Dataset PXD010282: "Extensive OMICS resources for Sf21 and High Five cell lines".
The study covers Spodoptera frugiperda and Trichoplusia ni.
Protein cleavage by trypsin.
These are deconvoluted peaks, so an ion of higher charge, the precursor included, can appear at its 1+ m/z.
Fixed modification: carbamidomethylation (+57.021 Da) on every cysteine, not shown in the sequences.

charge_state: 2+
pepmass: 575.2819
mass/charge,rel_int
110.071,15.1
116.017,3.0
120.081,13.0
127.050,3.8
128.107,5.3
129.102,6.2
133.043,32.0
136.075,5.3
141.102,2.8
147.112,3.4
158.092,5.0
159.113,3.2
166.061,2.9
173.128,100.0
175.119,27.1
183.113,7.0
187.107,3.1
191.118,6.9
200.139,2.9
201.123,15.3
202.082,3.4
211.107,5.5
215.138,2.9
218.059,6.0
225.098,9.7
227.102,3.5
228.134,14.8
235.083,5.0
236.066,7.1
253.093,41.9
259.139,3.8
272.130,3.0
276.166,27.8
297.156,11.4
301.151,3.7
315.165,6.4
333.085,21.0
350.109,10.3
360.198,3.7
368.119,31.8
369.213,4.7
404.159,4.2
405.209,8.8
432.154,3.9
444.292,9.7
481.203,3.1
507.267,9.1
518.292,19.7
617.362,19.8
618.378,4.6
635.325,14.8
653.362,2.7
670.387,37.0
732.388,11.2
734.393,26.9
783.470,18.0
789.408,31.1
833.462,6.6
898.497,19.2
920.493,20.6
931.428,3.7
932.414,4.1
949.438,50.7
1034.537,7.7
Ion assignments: 175.119 y1, 276.166 y2, 405.209 y3, 518.292 y4, 617.362 y5, 732.388 y6, 789.408 y7, 949.438 y8, 201.123 b2, 158.092 y1-NH3, 259.139 y2-NH3, 931.428 y8-H2O, 932.414 y8-NH3, 183.113 b2-H2O, 173.128 a2, 218.059 internal-CG, 333.085 internal-CGD, 432.154 internal-CGDV, 133.043 Imm-C(cam)
Peptide call: SICGDVLETR
Estimated confidence: near certain, 99%
Modifications: only the fixed ones; Molecular formula: C46H80N14O18S; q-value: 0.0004; Protein's organism: Spodoptera frugiperda; Precursor neutral mass: 1148.549 Da; Order taken from the database: S1-I2